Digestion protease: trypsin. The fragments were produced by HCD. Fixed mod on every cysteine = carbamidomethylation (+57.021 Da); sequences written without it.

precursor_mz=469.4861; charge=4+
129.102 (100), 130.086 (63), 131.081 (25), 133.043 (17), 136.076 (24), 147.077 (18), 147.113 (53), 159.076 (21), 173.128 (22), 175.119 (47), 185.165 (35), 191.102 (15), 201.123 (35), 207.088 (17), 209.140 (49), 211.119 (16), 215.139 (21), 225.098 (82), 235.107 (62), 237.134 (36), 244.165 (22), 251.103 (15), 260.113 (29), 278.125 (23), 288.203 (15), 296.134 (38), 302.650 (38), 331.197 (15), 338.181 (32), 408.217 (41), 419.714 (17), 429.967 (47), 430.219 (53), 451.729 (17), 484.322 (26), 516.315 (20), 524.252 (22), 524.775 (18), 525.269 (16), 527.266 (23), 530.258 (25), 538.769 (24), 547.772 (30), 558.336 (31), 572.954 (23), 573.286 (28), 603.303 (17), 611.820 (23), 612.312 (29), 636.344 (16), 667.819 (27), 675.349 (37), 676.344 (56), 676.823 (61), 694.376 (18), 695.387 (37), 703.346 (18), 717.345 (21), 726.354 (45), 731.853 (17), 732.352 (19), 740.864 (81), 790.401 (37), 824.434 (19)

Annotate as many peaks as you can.
  129.102 y1-H2O
  130.086 y1-NH3
  131.081 a2
  147.113 y1
  159.076 b2
  278.125 b3-H2O
  296.134 b3
  408.217 y10+++
  419.714 y7++
  429.967 y14++++
  430.219 y14++++ isotope
  451.729 y15++++
  524.252 b5
  527.266 y13+++
  572.954 y14+++
  573.286 y14+++ isotope
  603.303 y10-NH3++
  611.820 y10++
  636.344 y5
  667.819 y11-NH3++
  676.344 y11++
  731.853 y12-H2O++
  732.352 y12-NH3++
  740.864 y12++
  790.401 y13++

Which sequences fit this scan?
ASHVEELRDAMFRGEK
Match probability: 0.99
Alternatives: n/a